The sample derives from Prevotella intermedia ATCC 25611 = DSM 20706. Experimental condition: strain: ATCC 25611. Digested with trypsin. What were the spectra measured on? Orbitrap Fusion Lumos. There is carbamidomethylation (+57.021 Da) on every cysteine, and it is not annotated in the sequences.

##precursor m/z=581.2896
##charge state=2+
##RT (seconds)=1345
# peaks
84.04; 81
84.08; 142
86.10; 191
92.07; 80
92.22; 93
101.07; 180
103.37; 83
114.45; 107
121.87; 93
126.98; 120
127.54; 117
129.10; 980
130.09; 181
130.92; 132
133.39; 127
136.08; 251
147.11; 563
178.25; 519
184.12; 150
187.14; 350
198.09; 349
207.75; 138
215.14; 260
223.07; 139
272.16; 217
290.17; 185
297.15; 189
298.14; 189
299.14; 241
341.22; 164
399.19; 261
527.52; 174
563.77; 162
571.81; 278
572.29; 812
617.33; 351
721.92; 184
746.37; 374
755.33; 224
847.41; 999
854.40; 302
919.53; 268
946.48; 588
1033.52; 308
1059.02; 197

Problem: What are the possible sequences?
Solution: QSVTENNIEK - 0.99

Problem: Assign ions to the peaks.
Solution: 847.41 -> y(7) | 129.10 -> y(1)-18 | 572.29 -> precursor-18^2 | 946.48 -> y(8) | 147.11 -> y(1) | 746.37 -> y(6) | 617.33 -> y(5) | 198.09 -> b(2)-18 | 1033.52 -> y(9) | 399.19 -> b(4)-17 | 755.33 -> b(7)-18 | 86.10 -> Imm-L/I | 298.14 -> b(3)-17 | 297.15 -> b(3)-18 | 130.09 -> y(1)-17 | 101.07 -> a(1) | 84.08 -> Imm-K-17 | 84.04 -> Imm-E-18

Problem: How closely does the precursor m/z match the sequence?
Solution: Calculated m/z: 581.2909; error: -2.3 ppm.

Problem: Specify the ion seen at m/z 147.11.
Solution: m/z 147.11 represents y(1), namely the last residue (K), charge 1+.

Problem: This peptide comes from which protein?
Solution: TIGR00341 family protein (CTM50_02560, A0A2D3N9G1), residues 256 to 265.